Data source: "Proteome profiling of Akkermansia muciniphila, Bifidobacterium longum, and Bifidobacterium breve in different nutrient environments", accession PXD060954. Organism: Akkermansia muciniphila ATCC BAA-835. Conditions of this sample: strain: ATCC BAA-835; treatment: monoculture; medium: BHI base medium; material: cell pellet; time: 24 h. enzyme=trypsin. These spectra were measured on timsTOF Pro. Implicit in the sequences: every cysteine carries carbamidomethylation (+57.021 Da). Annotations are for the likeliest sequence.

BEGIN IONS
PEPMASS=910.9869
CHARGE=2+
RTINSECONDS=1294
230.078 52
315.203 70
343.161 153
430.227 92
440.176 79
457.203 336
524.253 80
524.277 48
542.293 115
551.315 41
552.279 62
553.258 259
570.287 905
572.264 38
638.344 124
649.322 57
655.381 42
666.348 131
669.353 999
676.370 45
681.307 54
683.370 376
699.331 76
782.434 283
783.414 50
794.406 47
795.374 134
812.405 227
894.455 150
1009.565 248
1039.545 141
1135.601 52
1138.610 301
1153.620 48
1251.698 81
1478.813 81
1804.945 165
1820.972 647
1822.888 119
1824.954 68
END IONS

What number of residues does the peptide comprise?
17 amino acid residues.

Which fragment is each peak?
315.203	y(3) +PAK
430.227	y(4) +D
669.353	y(7) +PAA
782.434	y(8) +I
1009.565	y(10) +VQ
1138.610	y(11) +E
1251.698	y(12) +I
1478.813	y(14) +NL
230.078	b(2) +DN
343.161	b(3) +L
457.203	b(4) +N
570.287	b(5) +L
683.370	b(6) +I
812.405	b(7) +E
1039.545	b(9) +VQ
440.176	b(4)-17
552.279	b(5)-18
553.258	b(5)-17
666.348	b(6)-17
794.406	b(7)-18
795.374	b(7)-17
894.455	b(8)-17
1135.601	b(10)-17
542.293	a(5)
1820.972	p

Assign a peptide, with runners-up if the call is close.
DNLNLIEVQIPAADPAK (very strong)